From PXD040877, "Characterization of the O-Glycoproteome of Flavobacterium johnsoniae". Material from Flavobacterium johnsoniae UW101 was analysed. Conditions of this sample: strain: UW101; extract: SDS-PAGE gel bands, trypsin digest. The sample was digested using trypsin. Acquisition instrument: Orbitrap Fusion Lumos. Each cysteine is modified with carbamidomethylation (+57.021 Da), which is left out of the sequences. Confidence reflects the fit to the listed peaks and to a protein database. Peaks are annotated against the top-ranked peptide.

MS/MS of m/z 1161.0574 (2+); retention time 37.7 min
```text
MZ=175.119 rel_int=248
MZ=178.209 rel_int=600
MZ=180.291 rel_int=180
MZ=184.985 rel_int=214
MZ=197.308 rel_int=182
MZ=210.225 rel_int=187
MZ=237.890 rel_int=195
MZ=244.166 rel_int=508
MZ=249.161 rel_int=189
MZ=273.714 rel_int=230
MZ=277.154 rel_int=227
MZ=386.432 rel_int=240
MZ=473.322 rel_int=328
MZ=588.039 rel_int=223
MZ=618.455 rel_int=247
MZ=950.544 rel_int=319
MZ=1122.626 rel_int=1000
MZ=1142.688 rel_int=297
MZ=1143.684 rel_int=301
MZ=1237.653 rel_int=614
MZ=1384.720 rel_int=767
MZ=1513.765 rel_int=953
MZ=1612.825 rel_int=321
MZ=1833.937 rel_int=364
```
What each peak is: {"y10": 1122.626, "y13": 1513.765, "y12": 1384.720, "y11": 1237.653, "y4": 473.322, "y14": 1612.825, "y8": 950.544, "y1": 175.119, "internal LY": 277.154, "internal LY-CO": 249.161}
Possible identities:
1) DASNTGYVEFDATSNLYGLKR, probability 90%
PTMs: none
Formula: C101H153N27O36
Mass error: +1.3 ppm
Explained intensity: 56%
Cleavages seen: 8 of 20
Organism: Flavobacterium johnsoniae
Measured neutral mass: 2320.100 Da
Order not fixed by the main ion series: D1-Y7, A12-T13, S14-Y17, G18-K20